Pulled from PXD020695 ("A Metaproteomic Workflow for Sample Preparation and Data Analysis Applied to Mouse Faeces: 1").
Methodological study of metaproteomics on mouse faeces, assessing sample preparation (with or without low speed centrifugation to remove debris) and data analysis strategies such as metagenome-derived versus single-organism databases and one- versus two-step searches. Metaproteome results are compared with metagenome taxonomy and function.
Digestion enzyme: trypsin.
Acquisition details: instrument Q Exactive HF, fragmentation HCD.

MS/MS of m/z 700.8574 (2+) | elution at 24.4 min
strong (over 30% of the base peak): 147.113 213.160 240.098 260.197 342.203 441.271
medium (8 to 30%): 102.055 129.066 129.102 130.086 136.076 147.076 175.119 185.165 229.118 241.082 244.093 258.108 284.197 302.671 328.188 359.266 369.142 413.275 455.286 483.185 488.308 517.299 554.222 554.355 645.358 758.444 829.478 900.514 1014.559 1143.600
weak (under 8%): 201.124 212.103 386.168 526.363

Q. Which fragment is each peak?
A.
147.11 → y1 +K
260.20 → y2 +L
517.30 → y4 +EQ
645.36 → y5 +Q
758.44 → y6 +I
829.48 → y7 +A
900.51 → y8 +A
1014.56 → y9 +N
1143.60 → y10 +E
258.11 → b2 +EQ
129.10 → y1-H2O
130.09 → y1-NH3
240.10 → b2-H2O
241.08 → b2-NH3
369.14 → b3-H2O
483.19 → b4-H2O
554.22 → b5-H2O
102.06 → a1
386.17 → QEQ internal

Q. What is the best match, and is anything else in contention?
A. EQENAAIQEQLK
Certainty: secure, 99%